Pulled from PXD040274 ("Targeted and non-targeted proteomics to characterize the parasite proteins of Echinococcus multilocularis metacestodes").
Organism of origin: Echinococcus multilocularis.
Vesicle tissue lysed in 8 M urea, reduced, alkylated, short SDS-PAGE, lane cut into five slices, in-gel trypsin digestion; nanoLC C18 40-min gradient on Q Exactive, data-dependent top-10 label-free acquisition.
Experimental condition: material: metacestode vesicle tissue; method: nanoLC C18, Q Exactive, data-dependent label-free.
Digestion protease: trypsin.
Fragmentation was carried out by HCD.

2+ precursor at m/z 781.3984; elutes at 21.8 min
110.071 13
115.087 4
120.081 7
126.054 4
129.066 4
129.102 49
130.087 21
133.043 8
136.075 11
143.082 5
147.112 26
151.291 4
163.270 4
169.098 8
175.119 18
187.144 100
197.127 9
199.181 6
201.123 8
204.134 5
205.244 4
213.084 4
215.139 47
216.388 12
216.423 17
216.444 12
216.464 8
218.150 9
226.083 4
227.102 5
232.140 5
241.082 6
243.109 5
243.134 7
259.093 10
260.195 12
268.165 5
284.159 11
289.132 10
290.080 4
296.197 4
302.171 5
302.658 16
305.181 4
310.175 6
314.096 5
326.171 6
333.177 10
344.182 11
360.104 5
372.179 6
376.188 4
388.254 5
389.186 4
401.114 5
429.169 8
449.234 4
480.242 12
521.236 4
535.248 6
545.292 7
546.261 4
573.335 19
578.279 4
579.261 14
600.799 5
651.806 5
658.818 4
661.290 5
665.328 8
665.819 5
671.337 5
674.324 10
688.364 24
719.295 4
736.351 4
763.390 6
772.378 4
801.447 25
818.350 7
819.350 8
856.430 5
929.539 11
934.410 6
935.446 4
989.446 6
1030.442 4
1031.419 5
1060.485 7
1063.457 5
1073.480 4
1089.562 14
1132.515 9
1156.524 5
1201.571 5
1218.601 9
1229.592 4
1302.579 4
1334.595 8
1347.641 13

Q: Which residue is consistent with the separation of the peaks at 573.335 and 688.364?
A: Spacing 115.029 -> aspartate (D), residue mass 115.027.

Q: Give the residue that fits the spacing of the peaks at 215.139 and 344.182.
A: Measured gap 129.043 versus residue mass 129.043: a match to glutamate (E).

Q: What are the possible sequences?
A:
1. TLEEC[Carbamidomethyl]KLDANQIK, confident

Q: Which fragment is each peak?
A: 129.102 -> y1-H2O+ | 130.087 -> y1-NH3+ | 133.043 -> C(cam) immonium | 147.112 -> y1+ | 187.144 -> a2+ | 197.127 -> b2-H2O+ | 215.139 -> b2+ | 241.082 -> int. EE-H2O | 243.109 -> int. NQ | 243.134 -> int. LE | 259.093 -> int. EE | 260.195 -> y2+ | 289.132 -> int. C[Carbamidomethyl]K | 290.080 -> int. EC[Carbamidomethyl] | 326.171 -> b3-H2O+ | 344.182 -> b3+ | 372.179 -> b6-H2O++ | 388.254 -> y3+ | 429.169 -> int. DANQ | 545.292 -> y9++ | 573.335 -> y5+ | 579.261 -> b10-NH3++ | 600.799 -> y10-H2O++ | 651.806 -> b11++ | 665.328 -> y11-H2O++ | 665.819 -> y11-NH3++ | 671.337 -> y6-NH3+ | 674.324 -> y11++ | 688.364 -> y6+ | 772.378 -> p-H2O++ | 801.447 -> y7+ | 856.430 -> b7-H2O+ | 929.539 -> y8+ | 989.446 -> b8+ | 1060.485 -> b9+ | 1089.562 -> y9+ | 1156.524 -> b10-H2O+ | 1201.571 -> y10-NH3+ | 1218.601 -> y10+ | 1302.579 -> b11+ | 1347.641 -> y11+

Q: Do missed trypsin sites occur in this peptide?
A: 1 in total, after K6.